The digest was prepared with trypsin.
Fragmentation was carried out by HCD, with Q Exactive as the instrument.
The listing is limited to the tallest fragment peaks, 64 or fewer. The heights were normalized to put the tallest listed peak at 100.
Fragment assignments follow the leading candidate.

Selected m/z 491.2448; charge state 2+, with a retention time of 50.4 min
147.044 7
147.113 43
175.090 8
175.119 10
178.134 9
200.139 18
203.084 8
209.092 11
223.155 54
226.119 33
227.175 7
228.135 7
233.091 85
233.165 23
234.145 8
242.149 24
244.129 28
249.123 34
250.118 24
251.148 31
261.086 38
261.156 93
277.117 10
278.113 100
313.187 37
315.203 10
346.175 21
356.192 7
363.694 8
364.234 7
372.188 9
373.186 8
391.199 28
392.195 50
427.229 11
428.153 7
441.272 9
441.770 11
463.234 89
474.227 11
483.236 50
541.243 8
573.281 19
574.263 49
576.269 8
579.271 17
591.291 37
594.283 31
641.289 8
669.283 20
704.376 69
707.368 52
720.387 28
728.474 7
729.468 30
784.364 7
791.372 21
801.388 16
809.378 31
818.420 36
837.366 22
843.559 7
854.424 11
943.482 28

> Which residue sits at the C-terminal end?
Residue: lysine (K).

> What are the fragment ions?
| m/z | ion |
|---|---|
| 147.113 | y1+ |
| 261.156 | y2+ |
| 392.195 | y3+ |
| 463.234 | y4+ |
| 591.291 | y5+ |
| 704.376 | y6+ |
| 818.420 | y7+ |
| 278.113 | b2+ |
| 391.199 | b3+ |
| 244.129 | y2-NH3+ |
| 574.263 | y5-NH3+ |
| 801.388 | y7-NH3+ |
| 261.086 | b2-NH3+ |
| 373.186 | b3-H2O+ |
| 250.118 | a2+ |
| 175.090 | int AM-CO |
| 200.139 | int NL-CO |
| 203.084 | int AM |
| 228.135 | int NL |
| 242.149 | int LQ |
| 313.187 | int LQA |
| 356.192 | int NLQ |
| 427.229 | int NLQA |

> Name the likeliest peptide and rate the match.
- YNLQAMNK - 0.99

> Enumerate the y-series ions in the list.
y1, y2, y3, y4, y5, y6 and y7.

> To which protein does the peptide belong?
Myb-binding protein 1A (Mybbp1a, O35821), residues 117 to 124.

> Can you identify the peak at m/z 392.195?
m/z 392.195 represents y3+, namely the last 3 residues (MNK), charge 1+.

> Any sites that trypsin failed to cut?
There are none.